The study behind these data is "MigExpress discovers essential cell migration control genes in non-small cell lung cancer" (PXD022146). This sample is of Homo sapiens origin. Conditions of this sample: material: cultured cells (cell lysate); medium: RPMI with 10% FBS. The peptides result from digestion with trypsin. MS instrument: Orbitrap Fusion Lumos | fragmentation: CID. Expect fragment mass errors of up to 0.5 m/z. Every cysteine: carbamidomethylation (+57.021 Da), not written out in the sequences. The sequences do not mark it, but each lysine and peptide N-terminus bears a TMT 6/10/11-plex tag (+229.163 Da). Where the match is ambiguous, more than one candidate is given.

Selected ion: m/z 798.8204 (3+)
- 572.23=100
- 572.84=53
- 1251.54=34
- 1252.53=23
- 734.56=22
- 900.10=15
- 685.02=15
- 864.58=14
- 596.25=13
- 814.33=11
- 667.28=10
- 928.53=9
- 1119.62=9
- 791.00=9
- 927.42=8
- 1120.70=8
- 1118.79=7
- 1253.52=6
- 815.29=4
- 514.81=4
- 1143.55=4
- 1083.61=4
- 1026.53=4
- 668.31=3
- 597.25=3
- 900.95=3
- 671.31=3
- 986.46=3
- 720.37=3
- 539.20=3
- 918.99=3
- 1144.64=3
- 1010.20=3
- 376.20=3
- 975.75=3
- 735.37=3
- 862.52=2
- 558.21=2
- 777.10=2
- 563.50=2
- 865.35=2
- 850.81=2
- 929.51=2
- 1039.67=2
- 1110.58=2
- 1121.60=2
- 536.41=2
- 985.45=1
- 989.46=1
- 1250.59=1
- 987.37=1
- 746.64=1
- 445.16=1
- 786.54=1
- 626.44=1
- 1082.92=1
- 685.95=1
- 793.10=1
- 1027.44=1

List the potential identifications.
{"SQLLKDPQVLFAGYK": 0.99}

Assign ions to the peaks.
y1 376.20
b2 445.16
b5 2+ 514.81
y2 539.20
b3 558.21
b6 2+ 572.23
y3 596.25
y3 M+1 597.25
y4 667.28
y4 M+1 668.31
b4 671.31
b8 2+ 685.02
b9 2+ 734.56
b10 2+ 791.00
y5 814.33
y5 M+1 815.29
y11 2+ 862.52
b11 2+ 864.58
b12 2+ 900.10
y12 2+ 918.99
y6 927.42
b13 2+ 928.53
y13 2+ 975.75
b14 2+ 1010.20
y7 1026.53
y7 M+1 1027.44
b6 1143.55
b6 M+1 1144.64
y9 1251.54
y9 M+1 1252.53

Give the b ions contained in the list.
b2, b3, b4, b5, b6, b8, b9, b10, b11, b12, b13 and b14.

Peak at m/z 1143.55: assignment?
The identity of the m/z 1143.55 peak is b6: the first 6 residues (SQLLKD), charge 1+.

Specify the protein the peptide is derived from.
DNA-directed RNA polymerase II subunit RPB11-b2 (POLR2J3, Q9H1A7), residues 47 to 61 (not unique: other genes encoding it, 2).